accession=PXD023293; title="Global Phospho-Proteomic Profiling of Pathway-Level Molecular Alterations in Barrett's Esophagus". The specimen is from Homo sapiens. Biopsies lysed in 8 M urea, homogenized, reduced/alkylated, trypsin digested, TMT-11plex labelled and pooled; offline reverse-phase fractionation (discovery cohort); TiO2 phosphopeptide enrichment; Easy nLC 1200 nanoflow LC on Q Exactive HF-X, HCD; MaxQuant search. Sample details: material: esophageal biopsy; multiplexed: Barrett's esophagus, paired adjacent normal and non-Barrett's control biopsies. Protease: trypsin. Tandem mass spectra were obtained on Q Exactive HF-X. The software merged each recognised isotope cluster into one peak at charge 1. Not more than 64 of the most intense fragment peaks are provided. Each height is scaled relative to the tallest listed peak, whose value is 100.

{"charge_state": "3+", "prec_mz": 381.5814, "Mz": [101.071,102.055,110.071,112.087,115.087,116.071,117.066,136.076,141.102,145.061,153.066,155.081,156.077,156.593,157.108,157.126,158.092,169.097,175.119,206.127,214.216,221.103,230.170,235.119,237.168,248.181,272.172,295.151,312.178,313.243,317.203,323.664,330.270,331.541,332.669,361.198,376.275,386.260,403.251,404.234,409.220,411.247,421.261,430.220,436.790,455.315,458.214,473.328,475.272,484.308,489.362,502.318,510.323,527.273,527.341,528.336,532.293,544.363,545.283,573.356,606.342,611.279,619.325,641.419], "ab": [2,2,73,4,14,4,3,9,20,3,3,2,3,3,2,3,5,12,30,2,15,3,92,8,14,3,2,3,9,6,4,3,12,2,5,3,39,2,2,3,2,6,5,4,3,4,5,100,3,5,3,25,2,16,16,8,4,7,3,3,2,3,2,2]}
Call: GSK[TMT6plex]PAPK[TMT6plex] [fairly high]
Modified residues: a TMT 6/10/11-plex tag on K3 and a TMT 6/10/11-plex tag on K7
Precursor error: -0.1 ppm
Matched intensity: 47%
Backbone bonds with an ion: 5 of 6
Neutral mass: 1141.722 Da
Assigned peaks: 117.066 (a2), 145.061 (b2), 230.170 (intact tag), 237.168 (y2++), 376.275 (y1), 455.315 (y2-H2O), 473.328 (y2), 484.308 (b3-H2O), 502.318 (b3), 527.341 (y3-NH3), 544.363 (y3), 641.419 (y4)